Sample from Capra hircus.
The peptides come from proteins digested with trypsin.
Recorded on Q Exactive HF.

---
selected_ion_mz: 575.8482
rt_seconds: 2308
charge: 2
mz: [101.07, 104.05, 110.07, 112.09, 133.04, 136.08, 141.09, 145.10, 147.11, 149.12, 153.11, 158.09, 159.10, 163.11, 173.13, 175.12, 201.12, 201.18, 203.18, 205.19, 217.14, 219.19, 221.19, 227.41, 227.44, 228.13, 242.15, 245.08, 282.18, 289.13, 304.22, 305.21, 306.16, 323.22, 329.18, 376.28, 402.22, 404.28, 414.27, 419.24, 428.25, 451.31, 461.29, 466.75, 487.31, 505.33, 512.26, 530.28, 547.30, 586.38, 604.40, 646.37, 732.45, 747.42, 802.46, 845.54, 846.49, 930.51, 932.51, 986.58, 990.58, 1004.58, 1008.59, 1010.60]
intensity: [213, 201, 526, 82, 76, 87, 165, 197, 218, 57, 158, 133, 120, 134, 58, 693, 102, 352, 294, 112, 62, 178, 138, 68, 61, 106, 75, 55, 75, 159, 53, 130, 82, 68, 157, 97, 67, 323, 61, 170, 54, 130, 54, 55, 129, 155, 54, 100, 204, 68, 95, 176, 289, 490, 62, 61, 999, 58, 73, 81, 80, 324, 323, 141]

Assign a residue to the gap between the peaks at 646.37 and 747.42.
Gap 101.05: threonine (T), residue mass 101.05.

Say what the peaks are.
175.12: y1, 306.16: y2, 419.24: y3, 547.30: y4, 646.37: y5, 747.42: y6, 404.28: b1, 505.33: b2, 604.40: b3, 732.45: b4, 845.54: b5, 158.09: y1-NH3, 289.13: y2-NH3, 402.22: y3-NH3, 530.28: y4-NH3, 487.31: b2-H2O, 586.38: b3-H2O, 376.28: a1, 329.18: internal-TVQ, 101.07: imm Q, 104.05: imm M, 112.09: imm R-NH3

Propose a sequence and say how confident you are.
1. (itraq8)-VTVQLMR (prob. 0.99)

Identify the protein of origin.
C1q domain-containing protein (LOC102191308, A0A452G8K0), residues 127 to 133.